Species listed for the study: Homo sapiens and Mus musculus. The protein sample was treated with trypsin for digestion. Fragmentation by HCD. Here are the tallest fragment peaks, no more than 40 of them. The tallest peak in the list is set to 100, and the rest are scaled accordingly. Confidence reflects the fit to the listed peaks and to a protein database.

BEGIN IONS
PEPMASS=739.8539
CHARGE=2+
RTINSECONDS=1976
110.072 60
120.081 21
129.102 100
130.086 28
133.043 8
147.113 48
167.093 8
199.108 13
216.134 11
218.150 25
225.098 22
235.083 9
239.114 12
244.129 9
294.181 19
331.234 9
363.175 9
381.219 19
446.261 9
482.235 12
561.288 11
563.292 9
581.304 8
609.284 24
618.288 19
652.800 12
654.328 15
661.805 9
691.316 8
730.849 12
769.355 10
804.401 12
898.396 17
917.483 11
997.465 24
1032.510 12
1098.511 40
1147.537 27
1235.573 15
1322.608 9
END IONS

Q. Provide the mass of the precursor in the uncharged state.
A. (m/z − 1.00728) × 2 = 1477.693 Da.

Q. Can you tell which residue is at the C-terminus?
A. The residue is lysine (K).

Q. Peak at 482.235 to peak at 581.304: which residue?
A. Taking the difference yields 99.069, in agreement with valine (V), residue mass 99.068.

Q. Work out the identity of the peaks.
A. 110.072 = immonium H; 120.081 = immonium F; 129.102 = a_1; 130.086 = y_1-NH3; 133.043 = immonium C(cam); 147.113 = y_1; 216.134 = a_2; 225.098 = internal SH; 239.114 = internal HT; 244.129 = b_2; 294.181 = y_2; 363.175 = b_3-H2O; 482.235 = b_4; 563.292 = b_5-H2O; 581.304 = b_5; 609.284 = y_10-H2O²⁺; 618.288 = y_10²⁺; 652.800 = y_11-H2O²⁺; 654.328 = y_5; 661.805 = y_11²⁺; 730.849 = prec-H2O²⁺; 769.355 = y_6; 898.396 = y_7; 997.465 = y_8; 1098.511 = y_9; 1235.573 = y_10; 1322.608 = y_11

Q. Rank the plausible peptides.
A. [Carbamidomethyl]-VSHTVEDC[Carbamidomethyl]LSFK
Estimated confidence: fairly high, 90%